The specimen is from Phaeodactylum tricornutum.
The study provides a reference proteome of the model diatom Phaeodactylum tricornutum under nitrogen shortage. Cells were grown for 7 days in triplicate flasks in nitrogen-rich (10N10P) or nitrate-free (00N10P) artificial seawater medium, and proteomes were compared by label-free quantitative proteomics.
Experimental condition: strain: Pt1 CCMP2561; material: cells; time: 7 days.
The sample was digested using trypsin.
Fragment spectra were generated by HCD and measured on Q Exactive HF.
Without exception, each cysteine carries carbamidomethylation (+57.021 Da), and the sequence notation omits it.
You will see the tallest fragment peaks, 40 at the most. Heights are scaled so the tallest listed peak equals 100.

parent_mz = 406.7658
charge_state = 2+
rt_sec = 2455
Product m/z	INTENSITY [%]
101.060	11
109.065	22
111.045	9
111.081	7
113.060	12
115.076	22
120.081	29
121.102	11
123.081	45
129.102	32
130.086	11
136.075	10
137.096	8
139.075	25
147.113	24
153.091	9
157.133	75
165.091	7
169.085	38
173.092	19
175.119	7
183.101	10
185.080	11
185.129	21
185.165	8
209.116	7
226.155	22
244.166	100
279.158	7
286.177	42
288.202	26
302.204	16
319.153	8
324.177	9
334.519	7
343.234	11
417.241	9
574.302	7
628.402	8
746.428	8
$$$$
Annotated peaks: 147.113 y1 +K; 244.166 y2 +P; 343.234 y3 +V; 628.402 y6 +TAL; 185.129 b2 +AL; 286.177 b3 +T; 129.102 y1-H2O; 130.086 y1-NH3; 226.155 y2-H2O; 157.133 a2
Possible sequences:
* ALTALVPK - 98%
Modified residues: none | Chemical formula: C38H69N9O10 | Theoretical neutral mass: 811.5167 Da | Error: +0.4 ppm | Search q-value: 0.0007 | Organism: Phaeodactylum tricornutum | Observed mass: 811.517 Da | Residues the ladder does not order: A1-L2, A4-L5